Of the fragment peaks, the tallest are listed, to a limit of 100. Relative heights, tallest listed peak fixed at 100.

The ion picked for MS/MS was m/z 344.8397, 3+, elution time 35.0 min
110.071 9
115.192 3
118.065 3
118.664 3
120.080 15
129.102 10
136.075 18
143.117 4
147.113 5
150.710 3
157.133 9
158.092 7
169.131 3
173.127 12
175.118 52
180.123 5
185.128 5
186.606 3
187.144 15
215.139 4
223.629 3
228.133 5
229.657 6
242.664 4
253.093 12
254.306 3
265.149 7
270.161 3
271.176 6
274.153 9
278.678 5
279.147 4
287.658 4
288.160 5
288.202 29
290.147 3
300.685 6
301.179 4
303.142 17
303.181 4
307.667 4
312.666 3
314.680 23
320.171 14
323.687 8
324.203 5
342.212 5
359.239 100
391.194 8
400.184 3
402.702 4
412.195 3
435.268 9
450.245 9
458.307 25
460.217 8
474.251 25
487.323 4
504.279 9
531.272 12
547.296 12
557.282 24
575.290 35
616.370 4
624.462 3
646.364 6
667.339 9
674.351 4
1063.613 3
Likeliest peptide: LDHYLTDR (0.99)
Formula: C45H69N13O15
Backbone bonds with an ion: 7 of 7
Source protein: Leucine-rich PPR motif-containing protein, mitochondrial (Lrpprc, G3GV47)
Protein's organism: Cricetulus griseus
Peak annotations: y1 at 175.118, y2 at 290.147, y3 at 391.194, y4 at 504.279, y5 at 667.339, y6^2 at 402.702, y7^2 at 460.217, y1-NH3 at 158.092, b5-H2O^2 at 312.666, immonium H at 110.071, immonium Y at 136.075

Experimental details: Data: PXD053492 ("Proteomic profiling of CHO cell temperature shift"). Source species: Cricetulus griseus. Sample conditions: strain: CHO-K1 (monoclonal antibody producing); material: cells; medium: SFM-II; treatment: temperature shift to 31 °C. The proteins had been digested by trypsin. The mass spectrometer used was Orbitrap Eclipse, with HCD as the fragmentation method.